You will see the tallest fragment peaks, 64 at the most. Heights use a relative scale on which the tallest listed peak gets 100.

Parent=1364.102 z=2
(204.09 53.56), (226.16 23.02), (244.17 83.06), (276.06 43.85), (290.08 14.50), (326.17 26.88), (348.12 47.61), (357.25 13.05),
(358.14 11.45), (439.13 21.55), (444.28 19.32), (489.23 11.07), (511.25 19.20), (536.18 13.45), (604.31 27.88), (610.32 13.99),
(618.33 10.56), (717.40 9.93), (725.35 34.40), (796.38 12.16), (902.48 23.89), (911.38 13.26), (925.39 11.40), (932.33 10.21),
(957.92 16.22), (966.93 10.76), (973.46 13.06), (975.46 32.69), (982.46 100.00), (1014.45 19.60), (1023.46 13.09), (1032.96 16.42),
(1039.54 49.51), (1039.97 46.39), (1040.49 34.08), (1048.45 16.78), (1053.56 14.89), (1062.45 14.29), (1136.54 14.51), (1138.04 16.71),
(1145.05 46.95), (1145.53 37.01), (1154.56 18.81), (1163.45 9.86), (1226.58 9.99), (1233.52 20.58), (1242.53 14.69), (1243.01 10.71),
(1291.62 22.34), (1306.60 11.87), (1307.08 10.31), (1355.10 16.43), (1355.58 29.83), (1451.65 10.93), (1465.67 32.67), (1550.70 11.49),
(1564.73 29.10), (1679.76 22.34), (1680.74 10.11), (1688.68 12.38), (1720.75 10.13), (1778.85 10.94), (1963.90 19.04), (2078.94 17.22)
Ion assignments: 226.16: y2-H2O | 244.17: y2 | 276.06: b2 | 326.17: PLD internal | 357.25: y3 | 439.13: b3 | 444.28: y4 | 489.23: YPLD internal | 511.25: PLDGQ internal | 536.18: b4 | 604.31: y5 | 610.32: PLDGQV internal | 717.40: y6 | 902.48: y8 | 932.33: b8-NH3 | 973.46: y17-H2O(2+) | 982.46: y17(2+) | 1039.54: y9 | 1039.97: y18(2+) | 1048.45: b9 | 1062.45: b18(2+) | 1136.54: y10-H2O | 1145.05: y20(2+) | 1154.56: y10 | 1163.45: b10 | 1226.58: y21(2+) | 1233.52: b21-H2O(2+) | 1242.53: b21(2+) | 1291.62: y11 | 1306.60: y22(2+) | 1355.10: precursor-H2O(2+) | 1355.58: precursor-NH3(2+) | 1465.67: y12 | 1564.73: y13 | 1679.76: y14 | 1688.68: b14 | 1778.85: y15 | 1963.90: y17 | 2078.94: y18
Shortlist: {"DC[Carbamidomethyl]YPLDGQVDVC[Propionamide]HDHGQIC[Carbamidomethyl]SLPK": 0.90}
Formula: C114H175N33O39S3; Calculated monoisotopic mass: 2726.1887 Da; Intensity explained: 66%; Bond coverage: 19 of 22; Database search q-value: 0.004; Stretches of unproven order: G7-Q8, G16-Q17, P22-K23

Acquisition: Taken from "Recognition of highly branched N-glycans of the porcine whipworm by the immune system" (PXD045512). Organism of origin: Trichuris suis. Protein cleavage by trypsin. Mass spectrometer used: Q Exactive.